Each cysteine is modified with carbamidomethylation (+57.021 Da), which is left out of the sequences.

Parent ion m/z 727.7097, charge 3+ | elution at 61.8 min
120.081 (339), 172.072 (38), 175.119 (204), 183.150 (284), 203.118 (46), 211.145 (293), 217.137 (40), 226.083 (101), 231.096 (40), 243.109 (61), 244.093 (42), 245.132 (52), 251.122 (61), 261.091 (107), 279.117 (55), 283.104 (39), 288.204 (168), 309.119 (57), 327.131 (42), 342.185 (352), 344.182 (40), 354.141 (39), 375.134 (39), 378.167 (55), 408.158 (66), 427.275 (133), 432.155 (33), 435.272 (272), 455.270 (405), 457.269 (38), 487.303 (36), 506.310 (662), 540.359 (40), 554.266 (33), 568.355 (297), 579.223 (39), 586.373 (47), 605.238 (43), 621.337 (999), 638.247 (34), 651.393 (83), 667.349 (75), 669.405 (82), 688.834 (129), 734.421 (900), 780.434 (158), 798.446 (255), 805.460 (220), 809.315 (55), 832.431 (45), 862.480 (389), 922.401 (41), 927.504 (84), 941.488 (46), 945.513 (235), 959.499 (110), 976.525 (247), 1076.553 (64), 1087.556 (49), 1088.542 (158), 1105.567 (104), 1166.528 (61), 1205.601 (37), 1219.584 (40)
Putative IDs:
1. PIMIITEFMENGALDAFLR, 99%
Theoretical neutral mass: 2180.1010 Da; Mass error: +2.9 ppm; Cleavages seen: 17 of 18; Neutral mass: 2180.107 Da
Fragment annotation: 621.337 y5; 734.421 y6; 506.310 y4; 455.270 b4; 862.480 y8; 342.185 b3; 120.081 F immonium; 568.355 b5; 211.145 b2; 183.150 a2; 435.272 y3; 798.446 b7; 976.525 y9; 945.513 b8; 805.460 y7; 175.119 y1; 288.204 y2; 780.434 b7-H2O; 1088.542 y10-NH3; 427.275 a4; 959.499 y9-NH3; 261.091 internal ME; 1105.567 y10; 226.083 internal EN-H2O; 927.504 b8-H2O; 651.393 b6-H2O; 669.405 b6; 408.158 internal EFM; 1076.553 b9; 251.122 internal FM-CO; 243.109 internal NGA; 279.117 internal FM; 378.167 internal TEF; 245.132 internal IM; 1087.556 y10-H2O; 244.093 internal EN; 344.182 internal ITE; 231.096 internal TE; 1219.584 y11-NH3; 540.359 a5; 217.137 internal IM-CO; 375.134 internal MEN; 172.072 internal NG; 457.269 internal IITE; 1205.601 b10; 432.155 internal MENG

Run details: Derived from Homo sapiens. The peptides result from digestion with trypsin. The data were collected using HCD fragmentation.